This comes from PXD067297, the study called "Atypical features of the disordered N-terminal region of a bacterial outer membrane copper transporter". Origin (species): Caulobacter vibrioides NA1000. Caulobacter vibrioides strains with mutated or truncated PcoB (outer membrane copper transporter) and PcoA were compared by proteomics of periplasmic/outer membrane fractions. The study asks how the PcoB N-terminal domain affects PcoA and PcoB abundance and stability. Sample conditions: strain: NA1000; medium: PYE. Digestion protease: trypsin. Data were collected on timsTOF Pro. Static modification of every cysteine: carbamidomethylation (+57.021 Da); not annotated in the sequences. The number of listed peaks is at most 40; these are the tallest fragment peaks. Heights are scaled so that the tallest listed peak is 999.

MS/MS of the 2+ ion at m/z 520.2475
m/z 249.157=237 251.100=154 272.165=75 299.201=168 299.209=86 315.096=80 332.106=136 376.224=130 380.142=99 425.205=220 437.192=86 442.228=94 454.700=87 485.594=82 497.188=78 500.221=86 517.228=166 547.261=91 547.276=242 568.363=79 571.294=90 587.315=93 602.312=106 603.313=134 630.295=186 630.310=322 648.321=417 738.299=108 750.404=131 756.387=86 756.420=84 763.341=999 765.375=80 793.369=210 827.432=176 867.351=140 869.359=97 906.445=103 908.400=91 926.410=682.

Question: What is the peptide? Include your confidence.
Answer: LYDTDGKLD
Estimated confidence: almost certain

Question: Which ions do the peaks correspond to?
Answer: a2 (249.157), int GKL (299.209), int DTD (332.106), int YDT (380.142), y8-H2O 2+ (454.700), y5 (547.276), y6-H2O (630.310), y6 (648.321), y7 (763.341), a7 (765.375), b7 (793.369), b8 (906.445), y8-H2O (908.400), y8 (926.410)

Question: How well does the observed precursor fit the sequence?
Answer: Calculated m/z: 520.2508; error: -6.3 ppm.